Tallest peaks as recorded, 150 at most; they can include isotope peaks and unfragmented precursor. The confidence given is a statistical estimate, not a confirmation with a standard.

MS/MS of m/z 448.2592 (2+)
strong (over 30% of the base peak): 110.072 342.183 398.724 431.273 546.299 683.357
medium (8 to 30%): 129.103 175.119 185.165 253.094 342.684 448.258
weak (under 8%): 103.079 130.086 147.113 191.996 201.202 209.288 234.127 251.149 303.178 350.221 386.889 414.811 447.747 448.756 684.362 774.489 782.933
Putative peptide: VLHDKQR
Match confidence: 0.99
Not ruled out: none
Modifications: none
Elemental formula: C38H66N14O11
Calculated monoisotopic mass: 894.5035 Da
Mass error: +0.3 ppm
Backbone bonds with an ion: 6 of 6
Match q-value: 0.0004
Protein match: Ribosome-releasing factor 2, mitochondrial (GFM2, Q969S9)
Protein positions: 374-380
Species: Homo sapiens
Observed mass: 894.504 Da
Order not shown by the fragments: none
Assigned peaks:
* 110.072 = immonium H
* 175.119 = y1
* 185.165 = a2
* 251.149 = internal LH
* 253.094 = internal HD
* 303.178 = y2
* 342.183 = y5 2+
* 342.684 = y5 2+ M+1
* 350.221 = b3
* 398.724 = y6 2+
* 431.273 = y3
* 448.258 = precursor 2+
* 448.756 = precursor 2+ M+1
* 546.299 = y4
* 683.357 = y5
* 684.362 = y5 M+1

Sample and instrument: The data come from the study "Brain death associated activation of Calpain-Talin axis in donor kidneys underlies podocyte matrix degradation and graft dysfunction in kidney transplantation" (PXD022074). Origin (species): Homo sapiens. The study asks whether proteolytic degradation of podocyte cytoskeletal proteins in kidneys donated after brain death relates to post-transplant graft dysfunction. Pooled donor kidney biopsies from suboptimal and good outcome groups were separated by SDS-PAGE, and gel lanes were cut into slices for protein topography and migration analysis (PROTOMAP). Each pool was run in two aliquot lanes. Recorded for this sample: run type: fraction series; material: kidney cortex biopsy, pooled; fraction: gel slice 09. Protease for the digest: trypsin. Spectra from Q Exactive HF.